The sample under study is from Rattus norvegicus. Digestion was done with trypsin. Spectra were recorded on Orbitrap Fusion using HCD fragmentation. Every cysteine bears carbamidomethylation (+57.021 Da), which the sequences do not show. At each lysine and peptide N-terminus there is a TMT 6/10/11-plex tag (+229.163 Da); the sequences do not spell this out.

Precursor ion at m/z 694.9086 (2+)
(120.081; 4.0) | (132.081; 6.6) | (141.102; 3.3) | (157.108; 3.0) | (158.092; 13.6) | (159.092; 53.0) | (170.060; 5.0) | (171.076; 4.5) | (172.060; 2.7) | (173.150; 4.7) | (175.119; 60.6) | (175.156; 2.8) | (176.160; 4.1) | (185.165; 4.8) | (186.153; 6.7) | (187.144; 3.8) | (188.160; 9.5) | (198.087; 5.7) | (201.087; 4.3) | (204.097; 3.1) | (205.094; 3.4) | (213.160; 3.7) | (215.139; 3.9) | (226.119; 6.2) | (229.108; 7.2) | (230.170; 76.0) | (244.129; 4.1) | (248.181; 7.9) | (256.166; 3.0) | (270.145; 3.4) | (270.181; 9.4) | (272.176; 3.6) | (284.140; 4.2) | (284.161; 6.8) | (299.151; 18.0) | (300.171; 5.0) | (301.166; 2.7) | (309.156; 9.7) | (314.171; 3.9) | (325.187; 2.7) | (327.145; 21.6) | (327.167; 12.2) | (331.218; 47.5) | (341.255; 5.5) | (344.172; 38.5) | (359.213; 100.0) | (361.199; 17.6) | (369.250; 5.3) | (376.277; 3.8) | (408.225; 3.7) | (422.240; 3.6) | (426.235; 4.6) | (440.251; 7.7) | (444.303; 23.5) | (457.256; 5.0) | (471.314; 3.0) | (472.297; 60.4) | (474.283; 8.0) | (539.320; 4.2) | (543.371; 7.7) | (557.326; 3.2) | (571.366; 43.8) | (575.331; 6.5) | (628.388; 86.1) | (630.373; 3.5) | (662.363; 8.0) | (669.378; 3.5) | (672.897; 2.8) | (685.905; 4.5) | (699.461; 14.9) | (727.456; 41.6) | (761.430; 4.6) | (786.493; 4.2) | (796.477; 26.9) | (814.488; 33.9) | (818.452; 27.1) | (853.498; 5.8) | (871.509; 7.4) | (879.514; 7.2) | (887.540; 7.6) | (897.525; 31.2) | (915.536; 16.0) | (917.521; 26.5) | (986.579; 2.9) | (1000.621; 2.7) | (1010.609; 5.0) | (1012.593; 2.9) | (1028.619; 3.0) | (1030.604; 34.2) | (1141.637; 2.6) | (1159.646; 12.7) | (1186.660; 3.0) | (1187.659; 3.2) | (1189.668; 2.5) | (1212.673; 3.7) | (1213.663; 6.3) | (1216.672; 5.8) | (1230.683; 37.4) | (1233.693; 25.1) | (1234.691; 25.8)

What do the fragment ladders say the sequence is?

The precursor sits at m/z 694.9086 with charge 2+, so the neutral mass is 1387.803 Da.

Starting from water plus a proton (19.018), the y series reads from the C-terminus:
y1 175.119: +156.101 = R
y2 361.199: +186.080 = W
y3 474.283: +113.084 = L/I
y4 575.331: +101.048 = T
y5 662.363: +87.032 = S
y6 761.430: +99.067 = V
y7 818.452: +57.022 = G
y8 917.521: +99.069 = V
y9 1030.604: +113.083 = L/I
From the last y ion to the intact peptide (MH+): 358.21 = E with the terminal +229.16

b ladder, starting at 1.007 for a proton, read from the N-terminus:
b1 359.213: +358.206 = E with the terminal +229.16
b2 472.297: +113.084 = L/I
b3 571.366: +99.069 = V
b4 628.388: +57.022 = G
b5 727.456: +99.068 = V
b6 814.488: +87.032 = S
b7 915.536: +101.048 = T
b8 1028.619: +113.083 = L/I
MH+ - H2O - last b ion: 342.18 = maybe R + W; order not shown

Record: peptide EIVGVSTIWR, matched; mass 1387.803 Da, calculated. Caveat: nothing in these steps tells L from I.

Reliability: 99%
Assignments:
ion	m/z
y1-H2O	157.11
y1-NH3	158.09
Imm-W	159.09
y1	175.12
internal IV-CO	185.17
internal TI-CO	187.14
internal IV	213.16
internal TI	215.14
internal GVS-H2O	226.12
tag ion	230.17
internal GVS	244.13
internal VGV	256.17
internal IVG	270.18
internal IW-CO	272.18
internal IW	300.17
a1	331.22
y2-NH3	344.17
b1	359.21
y2	361.20
internal IVGV	369.25
a2	444.30
y3-NH3	457.26
b2	472.30
y3	474.28
a3	543.37
y4-H2O	557.33
b3	571.37
y4	575.33
b4	628.39
y5	662.36
precursor-H2O++	685.91
a5	699.46
b5	727.46
y6	761.43
a6	786.49
b6-H2O	796.48
b6	814.49
y7	818.45
a7	887.54
b7-H2O	897.53
b7	915.54
y8	917.52
a8	1000.62
b8-H2O	1010.61
y9-H2O	1012.59
b8	1028.62
y9	1030.60